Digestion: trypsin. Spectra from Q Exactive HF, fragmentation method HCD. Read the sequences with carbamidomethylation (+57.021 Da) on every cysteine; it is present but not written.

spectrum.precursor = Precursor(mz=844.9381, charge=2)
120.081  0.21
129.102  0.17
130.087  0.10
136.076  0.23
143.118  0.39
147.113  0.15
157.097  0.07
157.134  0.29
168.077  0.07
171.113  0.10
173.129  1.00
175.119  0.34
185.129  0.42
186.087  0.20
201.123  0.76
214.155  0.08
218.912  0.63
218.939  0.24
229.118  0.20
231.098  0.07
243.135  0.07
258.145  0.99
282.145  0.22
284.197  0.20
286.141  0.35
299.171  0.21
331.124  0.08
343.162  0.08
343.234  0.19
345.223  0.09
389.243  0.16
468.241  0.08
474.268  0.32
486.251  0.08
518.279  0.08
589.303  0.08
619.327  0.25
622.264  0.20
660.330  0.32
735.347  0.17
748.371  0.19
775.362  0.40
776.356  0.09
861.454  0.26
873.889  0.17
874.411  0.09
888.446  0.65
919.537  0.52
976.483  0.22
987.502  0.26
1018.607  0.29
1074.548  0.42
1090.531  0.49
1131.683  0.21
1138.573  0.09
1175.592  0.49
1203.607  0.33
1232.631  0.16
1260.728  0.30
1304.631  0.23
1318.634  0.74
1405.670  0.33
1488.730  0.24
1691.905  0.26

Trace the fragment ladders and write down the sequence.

Taking the precursor at m/z 844.9381 with its charge of 2+, we get a neutral mass of 1687.862 Da.

y series, read from the C-terminus, starting from water plus a proton (19.018):
y1 147.113: +128.095 = K
y3 389.243: +242.130 = tentatively E + L/I, or K + N, order unknown
y4 518.279: +129.036 = E
y5 619.327: +101.048 = T
y6 748.371: +129.044 = E
y7 861.454: +113.083 = L/I
y8 976.483: +115.029 = D
y9 1090.531: +114.048 = N
y10 1203.607: +113.076 = L/I
y11 1318.634: +115.027 = D
y13 1488.730: +170.096 = tentatively A + V, or G + L/I, order unknown
Step from the final y ion to the whole peptide (MH+): 200.14 = a gap of unknown composition

We read the b series from the N-terminus, starting from a proton (1.007):
b2 201.123: +200.116 = tentatively L/I + S, or T + V, order unknown
b3 258.145: +57.022 = G
b5 486.251: +228.106 = tentatively D + L/I, or E + V, or M + P, order unknown

Between the cleavages of b 258.145 and y 1318.634, by the precursor mass: 113.10 = L/I

Partial sequence: (200.116 Da)GLDLNDLETE(242.130 Da)K. I and L are not distinguished.

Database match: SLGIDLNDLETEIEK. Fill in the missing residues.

The gap of 200.116 is SL, calculated 200.116.
The gap of 242.130 is IE, calculated 242.127.
Whole peptide: calculated 1687.852 Da, measured 1687.862.

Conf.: firm, 99%
Peaks accounted for: 129.10 y1-H2O; 130.09 y1-NH3; 147.11 y1; 173.13 a2; 201.12 b2; 258.15 b3; 284.20 internal LGI; 286.14 internal GID; 343.16 internal DLN; 389.24 y3; 468.24 b5-H2O; 486.25 b5; 518.28 y4; 619.33 y5; 748.37 y6; 861.45 y7; 976.48 y8; 1090.53 y9; 1203.61 y10; 1318.63 y11; 1488.73 y13
Probably co-isolated: DGSAVELVGLQYAVLR/2 at m/z 845.46, with 175.12 y1; 331.12 b4; 919.54 y8; 1018.61 y9; 1131.68 y10; 1260.73 y11